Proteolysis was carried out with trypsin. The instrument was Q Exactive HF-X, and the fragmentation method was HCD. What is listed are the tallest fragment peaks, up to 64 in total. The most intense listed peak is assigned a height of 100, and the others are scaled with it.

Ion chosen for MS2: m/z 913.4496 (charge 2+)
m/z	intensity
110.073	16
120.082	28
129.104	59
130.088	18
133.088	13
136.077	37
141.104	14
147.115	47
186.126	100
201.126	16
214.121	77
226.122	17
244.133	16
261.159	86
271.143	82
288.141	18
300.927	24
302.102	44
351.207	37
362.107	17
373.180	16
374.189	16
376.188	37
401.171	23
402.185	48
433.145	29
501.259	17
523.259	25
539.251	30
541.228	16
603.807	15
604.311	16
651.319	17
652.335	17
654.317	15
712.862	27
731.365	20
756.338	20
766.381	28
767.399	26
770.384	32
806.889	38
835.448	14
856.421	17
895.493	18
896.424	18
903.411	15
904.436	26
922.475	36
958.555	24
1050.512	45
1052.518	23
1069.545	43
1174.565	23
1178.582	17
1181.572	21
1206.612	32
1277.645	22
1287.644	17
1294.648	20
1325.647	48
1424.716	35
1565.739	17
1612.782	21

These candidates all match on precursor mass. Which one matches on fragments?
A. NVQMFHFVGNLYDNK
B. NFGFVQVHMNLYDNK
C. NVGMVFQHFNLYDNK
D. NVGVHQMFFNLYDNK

Option: C; peptide: NVGMVFQHFNLYDNK. Matches (b and y ions) = 17 for A, 10 for B, 20 for C and 14 for D.

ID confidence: 99%
Matched peaks: 110.073 (immonium H), 120.082 (immonium F), 129.104 (y1-H2O), 130.088 (y1-NH3), 136.077 (immonium Y), 147.115 (y1), 186.126 (a2), 214.121 (b2), 244.133 (y2-NH3), 261.159 (y2), 271.143 (b3), 288.141 (int. VGM), 374.189 (a4), 376.188 (y3), 402.185 (b4), 501.259 (b5), 539.251 (y4), 652.335 (y5), 654.317 (y10-H2O++), 712.862 (y11++), 766.381 (y6), 806.889 (y13++), 856.421 (y14++), 896.424 (b8-NH3), 904.436 (precursor-H2O++), 1050.512 (y8), 1174.565 (b10), 1178.582 (y9), 1287.644 (b11), 1325.647 (y10), 1424.716 (y11), 1565.739 (b13), 1612.782 (y13)